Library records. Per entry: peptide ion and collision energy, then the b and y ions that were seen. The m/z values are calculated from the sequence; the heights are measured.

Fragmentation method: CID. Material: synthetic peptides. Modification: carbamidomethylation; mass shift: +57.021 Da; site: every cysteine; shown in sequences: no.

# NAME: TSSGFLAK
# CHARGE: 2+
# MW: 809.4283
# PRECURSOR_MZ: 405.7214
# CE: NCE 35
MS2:
147.113 / 200 "y1" | 189.087 / 3401 "b2" | 218.150 / 400 "y2" | 276.119 / 200 "b3" | 311.682 / 300 "y6++" |
331.234 / 300 "y3" | 355.198 / 100 "y7++" | 478.302 / 300 "y4" | 535.324 / 1300 "y5" | 593.293 / 200 "b6" |
622.356 / 10000 "y6" | 664.330 / 200 "b7" | 709.388 / 700 "y7"

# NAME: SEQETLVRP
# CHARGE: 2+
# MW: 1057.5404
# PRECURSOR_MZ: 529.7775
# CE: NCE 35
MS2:
217.082 / 300 "b2" | 242.666 / 400 "y4++" | 272.172 / 2700 "y2" | 345.140 / 200 "b3" | 371.240 / 1400 "y3" |
421.740 / 2200 "y7++" | 472.246 / 10000 "b8++" | 474.183 / 600 "b4" | 484.324 / 1899 "y4" | 486.261 / 1600 "y8++" |
575.231 / 600 "b5" | 585.372 / 500 "y5" | 688.315 / 900 "b6" | 714.414 / 900 "y6" | 787.383 / 1899 "b7" |
842.473 / 300 "y7" | 943.484 / 4900 "b8"

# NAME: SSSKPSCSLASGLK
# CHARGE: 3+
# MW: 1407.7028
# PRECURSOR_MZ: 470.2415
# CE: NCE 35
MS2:
147.113 / 454 "y1" | 175.071 / 1023 "b2" | 294.689 / 341 "y6++" | 317.218 / 227 "y3" | 338.205 / 454 "y7++" |
367.661 / 454 "b7++" | 390.198 / 341 "b4" | 404.250 / 1023 "y4" | 411.177 / 682 "b8++" | 418.221 / 227 "y8++" |
461.737 / 682 "y9++" | 475.287 / 2046 "y5" | 503.237 / 341 "b10++" | 510.263 / 227 "y10++" | 546.753 / 114 "b11++" |
574.283 / 568 "b6" | 575.264 / 114 "b12++" | 588.372 / 1023 "y6" | 617.827 / 10000 "y12++" | 661.343 / 909 "y13++" |
675.404 / 1591 "y7" | 734.314 / 227 "b7" | 821.346 / 341 "b8" | 1019.519 / 114 "y10"

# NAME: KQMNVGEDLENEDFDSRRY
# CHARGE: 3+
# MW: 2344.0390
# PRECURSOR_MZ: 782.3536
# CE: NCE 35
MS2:
257.161 / 100 "b2" | 291.161 / 900 "y4++" | 422.209 / 1500 "y6++" | 479.723 / 500 "y7++" | 581.315 / 700 "y4" |
601.313 / 1600 "b5" | 658.334 / 100 "b6" | 665.787 / 200 "y10++" | 722.329 / 5400 "y11++" | 825.359 / 200 "b14++" |
843.411 / 600 "y6" | 844.363 / 600 "y13++" | 872.874 / 7002 "y14++" | 902.404 / 1000 "b8" | 922.408 / 1899 "y15++" |
958.438 / 100 "y7" | 979.430 / 3501 "y16++" | 1004.439 / 200 "b17++" | 1044.950 / 10000 "y17++" | 1108.979 / 6299 "y18++" |
1144.530 / 200 "b10" | 1443.650 / 100 "y11" | 1502.643 / 300 "b13" | 1764.738 / 100 "b15"

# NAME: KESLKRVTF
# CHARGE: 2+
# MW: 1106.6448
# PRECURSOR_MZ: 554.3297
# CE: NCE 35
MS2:
166.086 / 400 "y1" | 229.634 / 100 "b4++" | 258.145 / 1200 "b2" | 267.134 / 1300 "y2" | 293.682 / 500 "b5++" |
345.177 / 300 "b3" | 371.732 / 300 "b6++" | 382.245 / 200 "y6++" | 421.266 / 800 "b7++" | 425.761 / 2600 "y7++" |
458.261 / 1100 "b4" | 471.790 / 7002 "b8++" | 490.282 / 9702 "y8++" | 522.303 / 2900 "y4" | 586.356 / 800 "b5" |
650.398 / 2800 "y5" | 742.457 / 500 "b6" | 763.482 / 1801 "y6" | 841.525 / 700 "b7" | 850.515 / 10000 "y7" |
942.573 / 200 "b8" | 979.557 / 4700 "y8"

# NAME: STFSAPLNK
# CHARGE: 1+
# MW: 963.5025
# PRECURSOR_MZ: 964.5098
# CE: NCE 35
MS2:
374.240 / 300 "y3" | 471.293 / 10000 "y4" | 494.225 / 200 "b5" | 542.330 / 900 "y5" | 591.277 / 100 "b6" |
629.362 / 1100 "y6" | 704.361 / 200 "b7" | 776.430 / 1100 "y7" | 818.404 / 200 "b8"